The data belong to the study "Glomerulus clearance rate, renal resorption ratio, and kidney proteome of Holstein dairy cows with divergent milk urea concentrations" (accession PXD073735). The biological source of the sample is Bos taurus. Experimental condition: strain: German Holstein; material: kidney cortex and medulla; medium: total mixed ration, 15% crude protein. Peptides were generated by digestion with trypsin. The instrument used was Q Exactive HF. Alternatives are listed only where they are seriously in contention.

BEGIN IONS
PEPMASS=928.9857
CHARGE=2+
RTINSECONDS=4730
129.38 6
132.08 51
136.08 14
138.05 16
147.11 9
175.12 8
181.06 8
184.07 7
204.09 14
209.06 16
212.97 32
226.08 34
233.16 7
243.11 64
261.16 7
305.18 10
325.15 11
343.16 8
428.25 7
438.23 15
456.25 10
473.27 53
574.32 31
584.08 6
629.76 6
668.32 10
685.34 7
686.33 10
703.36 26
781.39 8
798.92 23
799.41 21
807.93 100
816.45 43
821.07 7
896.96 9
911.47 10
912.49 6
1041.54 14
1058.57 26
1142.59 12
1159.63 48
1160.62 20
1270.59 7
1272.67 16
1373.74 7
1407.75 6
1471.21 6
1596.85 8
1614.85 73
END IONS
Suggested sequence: NQPGSTLTEILETPASAK (99%)
Modified residues: none
Calculated mass: 1855.9527 Da
Precursor error: +2.2 ppm
Backbone bonds with an ion: 10 of 17
From protein: IQ motif containing GTPase activating protein 2 (IQGAP2, A0AAA9TLU6)
Protein positions: 1317-1334
Protein's organism: Bos taurus
Order taken from the database: N1-Q2, P3-S5, T6-L7, E9-I10, P14-A15, S16-A17
Peak identities: {"807.93": "y16^2", "1614.85": "y16", "243.11": "b2", "473.27": "y5", "1159.63": "y11", "816.45": "y8", "226.08": "b2-NH3", "574.32": "y6", "703.36": "y7", "1058.57": "y10", "798.92": "y16-H2O^2", "799.41": "y8-NH3", "1142.59": "y11-NH3", "456.25": "y5-NH3", "686.33": "y7-NH3", "305.18": "y3", "147.11": "y1", "781.39": "b8-H2O", "343.16": "int PGST", "1596.85": "y16-H2O", "1373.74": "y13", "912.49": "y9-NH3"}